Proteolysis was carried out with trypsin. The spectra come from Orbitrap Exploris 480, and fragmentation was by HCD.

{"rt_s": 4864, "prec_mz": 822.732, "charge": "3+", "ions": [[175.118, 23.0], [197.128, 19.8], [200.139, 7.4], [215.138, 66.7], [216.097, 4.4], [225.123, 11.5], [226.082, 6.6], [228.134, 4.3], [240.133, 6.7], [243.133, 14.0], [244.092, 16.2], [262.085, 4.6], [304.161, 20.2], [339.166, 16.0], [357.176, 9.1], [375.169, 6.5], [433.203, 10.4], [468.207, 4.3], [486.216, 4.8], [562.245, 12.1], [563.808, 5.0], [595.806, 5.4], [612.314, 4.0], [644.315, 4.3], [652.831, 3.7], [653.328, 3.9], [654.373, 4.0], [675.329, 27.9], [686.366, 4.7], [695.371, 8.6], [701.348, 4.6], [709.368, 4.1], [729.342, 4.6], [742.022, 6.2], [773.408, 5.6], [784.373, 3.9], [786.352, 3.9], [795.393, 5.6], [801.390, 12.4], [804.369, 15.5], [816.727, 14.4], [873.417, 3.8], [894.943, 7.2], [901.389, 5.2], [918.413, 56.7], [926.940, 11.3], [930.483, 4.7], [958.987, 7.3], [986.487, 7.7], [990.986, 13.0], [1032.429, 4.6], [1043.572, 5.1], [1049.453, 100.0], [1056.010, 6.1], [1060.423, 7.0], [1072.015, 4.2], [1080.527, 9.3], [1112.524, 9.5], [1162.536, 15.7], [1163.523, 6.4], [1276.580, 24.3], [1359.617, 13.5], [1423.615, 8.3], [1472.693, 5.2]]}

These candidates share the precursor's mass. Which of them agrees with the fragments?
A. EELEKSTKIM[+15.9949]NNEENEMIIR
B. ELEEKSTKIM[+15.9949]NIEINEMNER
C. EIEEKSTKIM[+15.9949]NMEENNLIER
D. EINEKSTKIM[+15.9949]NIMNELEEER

It's D: EINEKSTKIM[+15.9949]NIMNELEEER.

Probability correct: 99%
Peak annotations: 175.12 = y1, 200.14 = int IN-CO, 215.14 = a2, 216.10 = int NE-CO, 225.12 = b2-H2O, 226.08 = int NE-H2O, 228.13 = int IN, 243.13 = b2, 244.09 = int NE, 262.09 = int M[+15.9949]N, 304.16 = y2, 339.17 = b3-H2O, 357.18 = b3, 375.17 = int IM[+15.9949]N, 433.20 = y3, 468.21 = b4-H2O, 486.22 = b4, 562.25 = y4, 595.81 = b10++, 644.32 = b11-NH3++, 652.83 = b11++, 653.33 = b11++ iso1, 675.33 = y5, 701.35 = b6, 709.37 = b12++, 742.02 = y18+++, 804.37 = y6, 816.73 = precursor-H2O+++, 894.94 = y15-CH4SO++, 901.39 = y7-NH3, 918.41 = y7, 926.94 = y15++, 930.48 = b8, 958.99 = y16-CH4SO++, 990.99 = y16++, 1032.43 = y8-NH3, 1043.57 = b9, 1049.45 = y8, 1080.53 = y18-CH4SO++, 1112.52 = y18++, 1162.54 = y9, 1276.58 = y10, 1359.62 = y11-CH4SO, 1423.62 = y11, 1472.69 = y12-CH4SO